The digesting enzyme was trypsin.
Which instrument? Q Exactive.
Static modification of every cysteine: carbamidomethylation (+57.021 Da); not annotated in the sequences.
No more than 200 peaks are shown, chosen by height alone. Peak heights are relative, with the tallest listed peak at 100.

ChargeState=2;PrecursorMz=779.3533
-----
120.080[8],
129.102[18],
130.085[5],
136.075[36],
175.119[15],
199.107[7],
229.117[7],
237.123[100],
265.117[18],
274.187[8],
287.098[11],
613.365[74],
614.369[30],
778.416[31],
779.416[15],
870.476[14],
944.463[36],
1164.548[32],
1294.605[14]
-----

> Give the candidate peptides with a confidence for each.
TYEGYSEDPEIVR
Est. probability: 0.99
Alternative assignments: none in contention

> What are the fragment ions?
175.119 y_1
274.187 y_2
613.365 y_5
944.463 y_8
1164.548 y_10
265.117 b_2
237.123 a_2
136.075 imm Y
614.369 y_5 iso1

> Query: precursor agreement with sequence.
Error in ppm: -4.8 (calculated m/z 779.3570).

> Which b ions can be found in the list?
b2.

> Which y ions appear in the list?
y1, y2, y5, y8 and y10.

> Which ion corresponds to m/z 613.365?
Peak at m/z 613.365, assigned y_5: the last 5 residues (PEIVR), charge 1+.